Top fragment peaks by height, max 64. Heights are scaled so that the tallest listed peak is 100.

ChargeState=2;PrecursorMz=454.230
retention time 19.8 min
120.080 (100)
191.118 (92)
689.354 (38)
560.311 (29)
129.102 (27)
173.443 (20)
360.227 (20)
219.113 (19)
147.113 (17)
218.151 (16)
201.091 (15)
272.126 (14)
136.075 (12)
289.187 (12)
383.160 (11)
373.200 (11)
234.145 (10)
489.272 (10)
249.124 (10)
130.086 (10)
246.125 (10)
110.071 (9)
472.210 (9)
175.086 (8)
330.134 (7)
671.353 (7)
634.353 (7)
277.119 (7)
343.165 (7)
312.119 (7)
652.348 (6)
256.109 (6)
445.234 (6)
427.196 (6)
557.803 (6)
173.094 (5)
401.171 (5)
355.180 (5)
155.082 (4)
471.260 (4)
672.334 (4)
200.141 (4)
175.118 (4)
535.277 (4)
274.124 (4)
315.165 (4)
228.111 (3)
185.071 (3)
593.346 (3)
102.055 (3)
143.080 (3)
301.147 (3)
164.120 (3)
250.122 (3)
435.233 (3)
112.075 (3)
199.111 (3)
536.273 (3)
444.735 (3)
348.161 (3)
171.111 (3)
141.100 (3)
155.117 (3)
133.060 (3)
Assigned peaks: imm E (102.055); imm F (120.080); y_1-H2O (129.102); y_1-NH3 (130.086); y_1 (147.113); a_2 (191.118); y_2-H2O (200.141); y_2 (218.151); b_2 (219.113); int FE-CO (249.124); int AEA (272.126); int FE (277.119); y_3 (289.187); int EAE-H2O (312.119); int EAE (330.134); int AEAA (343.165); b_3 (348.161); y_4 (360.227); int EAEA (401.171); p-H2O++ (445.234); y_5-H2O (471.260); y_5 (489.272); y_6 (560.311); y_7-H2O (671.353); y_7-NH3 (672.334); y_7 (689.354)
Possible identities:
- AFEAEAAAK: near certain
Molecular formula: C40H62N10O14
Share of listed intensity explained: 68%
Backbone bonds with an ion: 7 of 8
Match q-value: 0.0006
From protein: D-galactose/methyl-galactoside binding periplasmic protein MglB (mglB, D5RD12)
Organism: Fusobacterium nucleatum
Measured neutral mass: 906.445 Da
Order not shown by the fragments: A1-F2

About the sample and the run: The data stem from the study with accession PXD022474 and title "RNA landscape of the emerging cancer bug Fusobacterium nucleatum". Derived from Fusobacterium nucleatum subsp. nucleatum ATCC 23726. Experimental condition: strain: ATCC 23726. Cleavage enzyme: trypsin. Fragmentation by HCD; spectra measured on Orbitrap Fusion.